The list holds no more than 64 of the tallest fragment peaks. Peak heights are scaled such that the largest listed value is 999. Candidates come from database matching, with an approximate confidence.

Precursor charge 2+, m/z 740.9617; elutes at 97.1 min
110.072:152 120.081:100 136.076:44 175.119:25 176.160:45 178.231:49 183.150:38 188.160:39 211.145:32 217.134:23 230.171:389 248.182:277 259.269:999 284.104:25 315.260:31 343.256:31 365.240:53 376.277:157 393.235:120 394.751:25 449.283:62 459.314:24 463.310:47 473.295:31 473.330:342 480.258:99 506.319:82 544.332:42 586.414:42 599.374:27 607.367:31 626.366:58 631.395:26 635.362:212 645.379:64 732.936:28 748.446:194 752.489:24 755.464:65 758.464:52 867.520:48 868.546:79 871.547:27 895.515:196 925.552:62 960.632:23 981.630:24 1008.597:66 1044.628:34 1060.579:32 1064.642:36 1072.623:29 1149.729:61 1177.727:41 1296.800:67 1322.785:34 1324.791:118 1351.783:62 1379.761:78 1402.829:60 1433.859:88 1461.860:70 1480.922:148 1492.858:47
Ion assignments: 376.28 is y_1 | 473.33 is y_2 | 586.41 is y_3 | 393.24 is b_1 | 506.32 is b_2 | 635.36 is b_3 | 748.45 is b_4 | 895.52 is b_5 | 1008.60 is b_6 | 365.24 is a_1 | 607.37 is a_3 | 867.52 is a_5 | 1480.92 is p | 120.08 is imm(F) | 136.08 is imm(Y) | 230.17 is cleaved tag
Likeliest peptide: (+229.16)-YLELFLPK(+229.16)
Reliability: very high
PTMs: a TMT 6/10/11-plex tag on the N-terminus and a TMT 6/10/11-plex tag on K8; Bond coverage: 7 of 7; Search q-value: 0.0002; Source protein: Glutathione/L-cysteine transport system ATP-binding/permease protein CydC (cydC, P94366); Residues: 126-133; Species: Bacillus subtilis; Order not fixed by the main ion series: none

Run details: organism=Bacillus subtilis PY79. Protein digestion was performed with trypsin. Instrument of acquisition: Orbitrap Fusion.